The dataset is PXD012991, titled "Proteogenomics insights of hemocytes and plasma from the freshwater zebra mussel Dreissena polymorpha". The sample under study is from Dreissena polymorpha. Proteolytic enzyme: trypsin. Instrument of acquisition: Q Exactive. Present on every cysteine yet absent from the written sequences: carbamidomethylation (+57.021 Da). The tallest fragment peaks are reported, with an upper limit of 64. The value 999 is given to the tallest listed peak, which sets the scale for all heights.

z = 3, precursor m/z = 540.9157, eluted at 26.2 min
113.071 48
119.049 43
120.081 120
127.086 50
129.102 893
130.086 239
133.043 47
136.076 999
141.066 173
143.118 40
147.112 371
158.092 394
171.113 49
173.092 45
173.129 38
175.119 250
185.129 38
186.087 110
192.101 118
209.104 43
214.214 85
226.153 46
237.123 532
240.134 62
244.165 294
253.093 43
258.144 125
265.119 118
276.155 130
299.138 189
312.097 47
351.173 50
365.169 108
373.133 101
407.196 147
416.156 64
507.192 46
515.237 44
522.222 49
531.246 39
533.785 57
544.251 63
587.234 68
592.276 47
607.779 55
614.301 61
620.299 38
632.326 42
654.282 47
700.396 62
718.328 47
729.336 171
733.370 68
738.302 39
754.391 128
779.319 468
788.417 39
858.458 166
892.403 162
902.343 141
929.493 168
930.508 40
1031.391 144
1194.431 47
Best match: NAKYDHLGAEDMEK (confidence 0.99)
Modifications: none
Molecular formula: C68H105N19O25S
Calculated mass: 1619.7250 Da
Mass error: +0.2 ppm
Share of listed intensity explained: 56%
Cleavages seen: 9 of 13
From protein: Uncharacterized protein (DPMN_113168, A0A9D4KHY8)
Residues whose order the peaks leave open: N1-A2, Y4-D5, G8-E10
Interpreted peaks:
129.102: y1-H2O
130.086: y1-NH3
136.076: Y immonium
143.118: int. LG-CO
147.112: y1
158.092: a2
171.113: int. LG
186.087: b2
253.093: int. DH
258.144: y2-H2O
276.155: y2
365.169: b6²⁺
373.133: int. GAED
407.196: y3
416.156: int. YDH
515.237: y9²⁺
522.222: y4
544.251: int. KYDH
592.276: b5
607.779: b11²⁺
654.282: y11²⁺
718.328: y12²⁺
729.336: b6
779.319: y7
892.403: y8